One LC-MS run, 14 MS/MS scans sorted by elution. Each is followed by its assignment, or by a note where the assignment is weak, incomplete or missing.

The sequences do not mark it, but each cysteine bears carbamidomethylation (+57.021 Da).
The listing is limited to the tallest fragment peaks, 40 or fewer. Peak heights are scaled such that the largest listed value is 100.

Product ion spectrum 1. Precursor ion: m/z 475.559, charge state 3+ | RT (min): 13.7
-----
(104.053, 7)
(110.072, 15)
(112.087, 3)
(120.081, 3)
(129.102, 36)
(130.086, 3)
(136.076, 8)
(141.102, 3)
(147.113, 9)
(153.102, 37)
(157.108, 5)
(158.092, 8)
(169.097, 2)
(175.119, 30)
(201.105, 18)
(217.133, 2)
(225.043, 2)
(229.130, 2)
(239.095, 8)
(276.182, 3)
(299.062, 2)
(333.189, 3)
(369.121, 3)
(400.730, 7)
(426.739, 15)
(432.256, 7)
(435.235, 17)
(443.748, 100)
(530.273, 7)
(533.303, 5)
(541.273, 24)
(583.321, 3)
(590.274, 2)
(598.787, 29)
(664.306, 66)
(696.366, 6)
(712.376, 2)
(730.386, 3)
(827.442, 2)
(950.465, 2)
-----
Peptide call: PMDNDRYTVSAR
Confidence in the match: confident
Fragment ions:
104.05: immonium M
112.09: immonium R-NH3
136.08: immonium Y
157.11: y1-H2O
158.09: y1-NH3
175.12: y1
201.11: a2
229.13: y2-NH3
333.19: y3
426.74: y7++
432.26: y4
533.30: y5
541.27: y9++
590.27: y10-NH3++
598.79: y10++
664.31: y11++
696.37: y6
950.47: y8-NH3

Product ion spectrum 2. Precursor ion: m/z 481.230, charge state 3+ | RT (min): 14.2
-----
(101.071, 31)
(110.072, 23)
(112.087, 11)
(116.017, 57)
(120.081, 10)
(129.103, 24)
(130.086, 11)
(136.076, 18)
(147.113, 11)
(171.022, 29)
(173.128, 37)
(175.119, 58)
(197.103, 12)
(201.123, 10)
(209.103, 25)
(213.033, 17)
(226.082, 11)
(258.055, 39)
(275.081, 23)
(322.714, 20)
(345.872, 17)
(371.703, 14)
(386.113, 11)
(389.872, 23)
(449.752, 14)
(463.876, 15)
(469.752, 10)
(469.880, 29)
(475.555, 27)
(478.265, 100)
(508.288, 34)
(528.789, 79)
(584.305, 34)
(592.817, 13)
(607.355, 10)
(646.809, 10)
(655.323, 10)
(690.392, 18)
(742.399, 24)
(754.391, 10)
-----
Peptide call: CNQ[Ammonia-loss]TGRPHGYLR
Confidence in the match: possible
Lower-ranked matches: CN[Ammonia-loss]QTGRPHGYLR - unlikely
Fragment ions, assuming the first:
110.07: immonium H
112.09: immonium R-NH3
136.08: immonium Y
175.12: y1
226.08: int(NQ[Ammonia-loss])
258.06: b2-NH3
275.08: b2
371.70: y6++
386.11: b3
389.87: y10+++
449.75: y7++
469.75: y8-NH3++
475.56: parent-NH3+++
478.27: y8++
508.29: y4
528.79: y9++
584.31: y10++
742.40: y6

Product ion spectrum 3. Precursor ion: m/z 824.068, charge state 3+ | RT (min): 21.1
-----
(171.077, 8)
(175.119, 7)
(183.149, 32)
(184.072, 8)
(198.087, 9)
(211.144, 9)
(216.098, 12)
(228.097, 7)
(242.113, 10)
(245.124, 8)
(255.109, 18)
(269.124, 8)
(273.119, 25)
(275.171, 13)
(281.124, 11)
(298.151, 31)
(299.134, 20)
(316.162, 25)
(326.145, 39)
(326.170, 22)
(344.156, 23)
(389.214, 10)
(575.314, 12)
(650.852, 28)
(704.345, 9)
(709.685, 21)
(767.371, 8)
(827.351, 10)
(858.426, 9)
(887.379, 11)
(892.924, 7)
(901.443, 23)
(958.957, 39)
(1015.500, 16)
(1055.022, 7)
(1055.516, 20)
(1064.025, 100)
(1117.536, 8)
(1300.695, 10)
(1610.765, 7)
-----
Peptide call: AGSGAPLDSANNDIRDQASLQNGAK
Confidence in the match: probable
Fragment ions:
183.15: int(PL-CO)
198.09: b3-H2O
211.14: int(PL)
216.10: b3
245.12: a4
255.11: b4-H2O
273.12: b4
275.17: y3
316.16: a5
326.15: b5-H2O
326.17: int(PLD)
344.16: b5
389.21: y4
650.85: y12++
892.92: y17-NH3++
901.44: y17++
958.96: y18++
1015.50: y19++
1055.02: y20-H2O++
1055.52: y20-NH3++
1064.03: y20++
1300.70: y12

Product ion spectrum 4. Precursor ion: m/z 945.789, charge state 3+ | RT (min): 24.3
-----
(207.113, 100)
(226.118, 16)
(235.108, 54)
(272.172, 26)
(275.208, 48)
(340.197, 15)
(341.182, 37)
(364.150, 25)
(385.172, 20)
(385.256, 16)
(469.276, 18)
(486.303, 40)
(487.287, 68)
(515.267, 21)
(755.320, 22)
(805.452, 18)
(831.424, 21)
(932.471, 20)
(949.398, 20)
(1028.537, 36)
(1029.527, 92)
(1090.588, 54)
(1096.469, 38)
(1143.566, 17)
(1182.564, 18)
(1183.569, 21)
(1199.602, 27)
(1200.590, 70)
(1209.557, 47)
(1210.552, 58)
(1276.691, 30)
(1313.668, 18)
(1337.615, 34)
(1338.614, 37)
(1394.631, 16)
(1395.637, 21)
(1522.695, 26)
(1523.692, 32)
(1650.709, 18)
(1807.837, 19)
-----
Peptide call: AYEAENRDFLQGQIGNPTGESAPN[Deamidated]KK
Confidence in the match: probable
Fragment ions:
207.11: a2
235.11: b2
275.21: y2
341.18: int(PN[Deamidated]K)
364.15: b3
385.17: int(PTGE)
469.28: y4-H2O
487.29: y4
515.27: y10++
831.42: y8
932.47: y9
949.40: b8
1029.53: y10
1096.47: b9
1143.57: y11
1182.56: y12-H2O
1183.57: y12-NH3
1200.59: y12
1209.56: b10
1210.55: b10 13C
1313.67: y13
1337.62: b11
1338.61: b11 13C
1394.63: b12
1395.64: b12 13C
1522.70: b13
1523.69: b13 13C

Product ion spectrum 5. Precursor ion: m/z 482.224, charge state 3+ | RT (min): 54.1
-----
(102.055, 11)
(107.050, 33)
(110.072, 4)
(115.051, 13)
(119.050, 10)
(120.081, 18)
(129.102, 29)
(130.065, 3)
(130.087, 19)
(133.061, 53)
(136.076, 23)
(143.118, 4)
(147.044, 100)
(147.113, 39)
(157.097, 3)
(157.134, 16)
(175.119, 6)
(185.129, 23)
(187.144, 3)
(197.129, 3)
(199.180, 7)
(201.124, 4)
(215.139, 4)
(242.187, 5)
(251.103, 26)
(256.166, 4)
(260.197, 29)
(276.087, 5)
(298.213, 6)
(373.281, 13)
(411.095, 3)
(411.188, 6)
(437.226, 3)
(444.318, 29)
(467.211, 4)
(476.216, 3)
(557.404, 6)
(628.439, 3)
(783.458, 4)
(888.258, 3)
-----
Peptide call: DYEINEAIALLK + an iron(III) ion in place of three protons (+52.911 Da) (site open)
Confidence in the match: probable
Fragment ions:
102.06: immonium E
129.10: y1-H2O
130.09: y1-NH3
136.08: immonium Y
147.11: y1
187.14: y3++
242.19: y2-H2O
251.10: a2
256.17: int(AIA)
260.20: y2
298.21: int(IAL)
373.28: y3
444.32: y4
476.22: parent-H2O+++
557.40: y5
628.44: y6
888.26: b7

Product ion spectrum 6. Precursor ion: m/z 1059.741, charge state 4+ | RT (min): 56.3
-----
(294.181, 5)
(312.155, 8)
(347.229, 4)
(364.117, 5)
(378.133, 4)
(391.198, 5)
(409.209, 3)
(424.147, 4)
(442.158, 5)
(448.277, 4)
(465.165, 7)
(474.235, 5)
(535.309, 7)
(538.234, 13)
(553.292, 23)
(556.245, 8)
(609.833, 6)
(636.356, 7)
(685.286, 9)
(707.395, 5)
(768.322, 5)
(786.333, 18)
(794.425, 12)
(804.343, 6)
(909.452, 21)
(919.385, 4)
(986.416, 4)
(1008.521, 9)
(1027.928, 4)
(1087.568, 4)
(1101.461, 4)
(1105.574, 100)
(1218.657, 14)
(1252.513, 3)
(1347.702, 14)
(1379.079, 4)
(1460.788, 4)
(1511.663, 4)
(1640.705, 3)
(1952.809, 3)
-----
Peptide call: EPISM[Oxidation]ETPIGDDEDSHLGDFIEDNTLELPVDSATSTSLK with an M+2 precursor
Confidence in the match: likely
Lower-ranked matches: EPISM[Oxidation]ETPIGDDEDSHLGDFIEDN[Deamidated]TLELPVDSATSTSLK with an M+1 precursor - unlikely
Fragment ions, assuming the first:
312.16: int(PVD)
347.23: y3
364.12: int(SM[Oxidation]E)
378.13: int(M[Oxidation]ET)
409.21: b4-H2O
448.28: y4
465.17: int(SM[Oxidation]ET)
535.31: y5
553.29: y11++
556.25: b5-H2O
609.83: y12++
636.36: y6
685.29: b6-H2O
707.40: y7
786.33: b7-H2O
794.43: y8
804.34: b7
909.45: y9
1008.52: y10
1027.93: b19++
1087.57: y11-H2O
1101.46: b20++
1105.57: y11
1218.66: y12
1347.70: y13
1379.08: b25-NH3++
1460.79: y14

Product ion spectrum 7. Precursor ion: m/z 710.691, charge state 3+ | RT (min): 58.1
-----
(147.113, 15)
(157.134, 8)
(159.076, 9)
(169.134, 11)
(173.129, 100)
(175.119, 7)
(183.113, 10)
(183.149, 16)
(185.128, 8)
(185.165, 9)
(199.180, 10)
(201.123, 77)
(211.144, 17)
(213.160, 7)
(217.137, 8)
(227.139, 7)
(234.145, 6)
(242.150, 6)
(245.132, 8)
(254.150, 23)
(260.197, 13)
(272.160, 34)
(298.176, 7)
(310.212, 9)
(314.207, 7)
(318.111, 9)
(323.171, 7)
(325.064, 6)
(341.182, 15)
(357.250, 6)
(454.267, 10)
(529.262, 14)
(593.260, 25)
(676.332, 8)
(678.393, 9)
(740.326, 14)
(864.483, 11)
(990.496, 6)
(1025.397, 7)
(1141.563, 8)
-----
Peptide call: SLISALMADSPLSDHNW[Dioxidation]LK
Confidence in the match: unlikely
Fragment ions:
147.11: y1
157.13: int(AL-CO)
159.08: int(SA)
173.13: a2
183.11: b2-H2O
183.15: int(PL-CO)
185.13: int(AL)
201.12: b2
211.14: int(PL)
217.14: int(LM-CO)
245.13: int(LM)
254.15: int(ISA-H2O)
260.20: y2
272.16: int(ISA)
298.18: int(SPL)
314.21: b3
318.11: int(MAD)
454.27: b5-H2O
1141.56: y9

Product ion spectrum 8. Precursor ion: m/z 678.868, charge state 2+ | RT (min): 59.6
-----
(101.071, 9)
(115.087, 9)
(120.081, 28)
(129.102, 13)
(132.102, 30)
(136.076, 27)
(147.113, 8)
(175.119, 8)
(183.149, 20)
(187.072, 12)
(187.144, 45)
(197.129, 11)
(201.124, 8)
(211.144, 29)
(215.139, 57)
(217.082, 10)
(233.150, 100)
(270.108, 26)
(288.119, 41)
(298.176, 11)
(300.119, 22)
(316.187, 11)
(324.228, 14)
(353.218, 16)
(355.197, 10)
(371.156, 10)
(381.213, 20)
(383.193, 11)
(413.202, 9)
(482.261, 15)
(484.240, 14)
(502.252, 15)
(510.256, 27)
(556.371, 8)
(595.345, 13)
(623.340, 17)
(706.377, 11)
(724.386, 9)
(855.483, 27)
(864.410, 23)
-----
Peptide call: ADTLTPN[Deamidated]SPIITL
Confidence in the match: probable
Fragment ions:
132.10: y1
183.15: int(PI-CO)
187.07: b2
211.14: int(PI)
215.14: y2-H2O
217.08: int(DT)
233.15: y2
270.11: b3-H2O
288.12: b3
298.18: int(SPI)
300.12: int(PN[Deamidated]S)
316.19: int(TLT)
324.23: int(PII)
383.19: b4-H2O
413.20: int(N[Deamidated]SPI)
484.24: b5-H2O
502.25: b5
510.26: int(PN[Deamidated]SPI)
556.37: y5
623.34: int(PN[Deamidated]SPII)
855.48: y8

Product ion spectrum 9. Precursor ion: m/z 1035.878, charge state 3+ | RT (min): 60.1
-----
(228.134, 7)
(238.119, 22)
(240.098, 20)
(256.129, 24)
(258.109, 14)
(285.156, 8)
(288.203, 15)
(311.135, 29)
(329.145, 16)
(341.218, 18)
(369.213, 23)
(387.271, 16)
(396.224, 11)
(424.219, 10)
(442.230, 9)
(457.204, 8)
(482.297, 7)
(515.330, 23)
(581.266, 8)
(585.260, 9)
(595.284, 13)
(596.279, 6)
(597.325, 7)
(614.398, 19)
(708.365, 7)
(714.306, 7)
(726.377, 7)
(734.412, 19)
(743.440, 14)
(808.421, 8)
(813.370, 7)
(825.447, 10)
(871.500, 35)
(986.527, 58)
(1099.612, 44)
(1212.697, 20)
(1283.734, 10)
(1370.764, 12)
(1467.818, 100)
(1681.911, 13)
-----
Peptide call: EQAINGLVEQNNIDVPSALIDQEVQVLR with an M+1 precursor
Confidence in the match: possible
Lower-ranked matches: EQAINGLVEQN[Deamidated]NIDVPSALIDQEVQVLR - unlikely; EQAINGLVEQNN[Deamidated]IDVPSALIDQEVQVLR - unlikely; EQAINGLVEQ[Deamidated]NNIDVPSALIDQEVQVLR - unlikely
Fragment ions, assuming the first:
228.13: int(IN)
238.12: int(PSA-H2O)
240.10: b2-H2O
256.13: int(PSA)
258.11: b2
285.16: int(ING)
288.20: y2
311.14: b3-H2O
329.15: b3
341.22: int(QVL)
369.21: int(PSAL)
387.27: y3
424.22: b4-H2O
442.23: b4
457.20: int(NNID)
482.30: int(PSALI)
515.33: y4
595.28: b6-H2O
597.33: int(PSALID)
614.40: y5
708.37: b7-H2O
726.38: b7
734.41: y13++
743.44: y6
808.42: b8-NH3
825.45: b8
871.50: y7
986.53: y8
1099.61: y9
1212.70: y10
1283.73: y11
1370.76: y12
1467.82: y13
1681.91: y15

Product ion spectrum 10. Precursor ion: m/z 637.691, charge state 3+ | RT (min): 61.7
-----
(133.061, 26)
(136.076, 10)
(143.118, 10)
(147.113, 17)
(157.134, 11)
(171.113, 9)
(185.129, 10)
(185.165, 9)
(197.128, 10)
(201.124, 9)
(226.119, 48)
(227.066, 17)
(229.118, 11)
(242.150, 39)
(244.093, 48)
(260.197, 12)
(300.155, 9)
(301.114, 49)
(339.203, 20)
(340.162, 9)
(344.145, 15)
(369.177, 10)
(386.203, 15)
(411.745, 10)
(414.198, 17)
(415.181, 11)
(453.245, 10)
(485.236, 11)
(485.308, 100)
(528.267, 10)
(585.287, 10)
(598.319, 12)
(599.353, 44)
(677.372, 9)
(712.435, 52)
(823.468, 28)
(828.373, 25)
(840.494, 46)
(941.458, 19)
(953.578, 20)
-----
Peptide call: IVTSLDDVYLIQLGFGR with an M+2 precursor
Confidence in the match: possible
Fragment ions:
136.08: immonium Y
185.17: a2
677.37: y6

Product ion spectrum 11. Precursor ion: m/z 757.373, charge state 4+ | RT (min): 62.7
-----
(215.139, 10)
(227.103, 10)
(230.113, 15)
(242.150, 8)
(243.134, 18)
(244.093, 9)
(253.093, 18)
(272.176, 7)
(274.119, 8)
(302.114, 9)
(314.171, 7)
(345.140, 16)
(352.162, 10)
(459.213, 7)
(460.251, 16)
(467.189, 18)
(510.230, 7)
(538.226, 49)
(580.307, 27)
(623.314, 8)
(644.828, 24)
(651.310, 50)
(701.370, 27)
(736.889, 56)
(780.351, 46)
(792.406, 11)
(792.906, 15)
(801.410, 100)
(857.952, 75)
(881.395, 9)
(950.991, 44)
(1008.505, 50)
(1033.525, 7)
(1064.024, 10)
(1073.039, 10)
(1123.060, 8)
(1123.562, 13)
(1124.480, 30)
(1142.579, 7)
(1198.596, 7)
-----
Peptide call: HDVDALETQDWLEALESVVREEGVER with an M+2 precursor
Confidence in the match: confident
Fragment ions:
215.14: int(LE-CO)
230.11: int(TQ)
243.13: int(LE)
244.09: int(QD)
253.09: b2
274.12: int(DW-CO)
302.11: int(DW)
314.17: int(ALE)
345.14: int(TQD)
352.16: b3
460.25: y4
467.19: b4
510.23: a5
538.23: b5
580.31: y10++
623.31: a6
644.83: y11++
651.31: b6
701.37: y12++
736.89: y13++
780.35: b7
792.41: y14-H2O++
792.91: y14-H2O++ 13C
801.41: y14++
857.95: y15++
881.40: b8
950.99: y16++
1008.51: y17++
1064.02: y18-NH3++
1123.06: y19++
1123.56: y19++ 13C
1124.48: b10
1142.58: y10-NH3

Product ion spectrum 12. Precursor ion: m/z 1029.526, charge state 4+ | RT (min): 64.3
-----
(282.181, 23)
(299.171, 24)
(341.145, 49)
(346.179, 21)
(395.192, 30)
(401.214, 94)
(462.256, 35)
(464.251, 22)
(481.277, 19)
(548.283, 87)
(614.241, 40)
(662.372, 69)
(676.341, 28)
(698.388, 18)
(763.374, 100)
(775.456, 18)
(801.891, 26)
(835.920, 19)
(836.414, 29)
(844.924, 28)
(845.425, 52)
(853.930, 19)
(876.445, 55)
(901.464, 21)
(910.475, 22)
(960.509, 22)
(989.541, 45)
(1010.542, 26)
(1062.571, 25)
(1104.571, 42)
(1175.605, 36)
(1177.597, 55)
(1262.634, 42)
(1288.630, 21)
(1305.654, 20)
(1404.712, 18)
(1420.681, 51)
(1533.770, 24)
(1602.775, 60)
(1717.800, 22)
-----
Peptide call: QVASIIM[Oxidation]NEHPQIQTIVLSYLDPDQSADILSQFPER with an M+3 precursor
Confidence in the match: probable
Fragment ions:
299.17: b3
341.15: int(PDQ)
401.21: y3
481.28: b5-H2O
548.28: y4
614.24: int(PDQSAD)
676.34: y5
763.37: y6
801.89: y14++
844.92: b15-H2O++
845.43: b15-NH3++
853.93: b15++
901.46: b16-H2O++
910.48: b16++
989.54: y8
1104.57: y9
1175.61: y10
1262.63: y11
1602.78: y14
1717.80: y15

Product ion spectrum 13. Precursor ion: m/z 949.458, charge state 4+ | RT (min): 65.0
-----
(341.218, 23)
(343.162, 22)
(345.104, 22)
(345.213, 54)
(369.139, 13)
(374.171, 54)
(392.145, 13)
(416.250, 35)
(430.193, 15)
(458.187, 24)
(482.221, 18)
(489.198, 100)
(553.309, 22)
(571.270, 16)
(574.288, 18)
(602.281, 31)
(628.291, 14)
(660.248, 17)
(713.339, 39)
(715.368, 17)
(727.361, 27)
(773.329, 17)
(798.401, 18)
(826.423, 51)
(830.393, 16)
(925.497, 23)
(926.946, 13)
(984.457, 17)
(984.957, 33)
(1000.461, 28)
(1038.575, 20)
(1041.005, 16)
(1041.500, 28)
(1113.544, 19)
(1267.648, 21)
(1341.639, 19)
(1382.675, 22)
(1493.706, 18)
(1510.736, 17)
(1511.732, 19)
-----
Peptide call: NIIDN[Deamidated]GVASDIPFEDLIDDNIQDNDLVLCHAPTK
Confidence in the match: probable
Lower-ranked matches: N[Deamidated]IIDNGVASDIPFEDLIDDNIQDNDLVLCHAPTK - unlikely
Fragment ions, assuming the first:
341.22: b3
343.16: int(DNI)
345.10: int(DDN)
345.21: y3
374.17: int(PFE)
392.15: int(FED)
416.25: y4
458.19: int(IDDN)
482.22: int(LCHA)
489.20: int(PFED)
553.31: y5
571.27: b5
602.28: int(PFEDL)
628.29: b6
713.34: y6
715.37: int(PFEDLI)
727.36: b7
798.40: b8
826.42: y7
925.50: y8
926.95: y16++
984.46: y17++
984.96: y17++ 13C
1000.46: b10
1038.58: y9
1041.01: y18++
1041.50: y18++ 13C
1113.54: b11
1267.65: y11
1341.64: y23++
1382.68: y12
1493.71: y13-NH3
1510.74: y13
1511.73: y13 13C

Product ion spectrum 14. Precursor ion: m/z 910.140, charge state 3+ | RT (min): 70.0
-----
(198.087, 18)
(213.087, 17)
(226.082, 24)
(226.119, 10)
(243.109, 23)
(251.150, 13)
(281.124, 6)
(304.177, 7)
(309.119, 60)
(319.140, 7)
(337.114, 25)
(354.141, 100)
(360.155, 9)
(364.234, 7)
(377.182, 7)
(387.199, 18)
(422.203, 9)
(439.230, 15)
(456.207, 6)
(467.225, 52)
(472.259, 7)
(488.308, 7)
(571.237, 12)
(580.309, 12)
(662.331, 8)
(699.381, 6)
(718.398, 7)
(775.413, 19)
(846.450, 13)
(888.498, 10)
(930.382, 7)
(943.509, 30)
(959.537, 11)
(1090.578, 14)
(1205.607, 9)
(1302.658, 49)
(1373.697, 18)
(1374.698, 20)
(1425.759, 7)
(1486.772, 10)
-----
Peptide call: HNVDLIAIGN[Deamidated]GTASRETDAFVGDLLK with an M+1 precursor
Confidence in the match: unlikely
Lower-ranked matches: HN[Deamidated]VDLIAIGNGTASRETDAFVGDLLK with an M+1 precursor - unlikely
Fragment ions, assuming the first:
488.31: y4
959.54: y9-H2O

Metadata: Sample origin: Aliivibrio salmonicida LFI1238. Experimental condition: strain: LFI1238; medium: minimal medium with 1% beta-chitin as sole carbon source; time: mid-exponential phase. Digestion was done with trypsin. MS2 spectra: HCD, acquired on Q Exactive.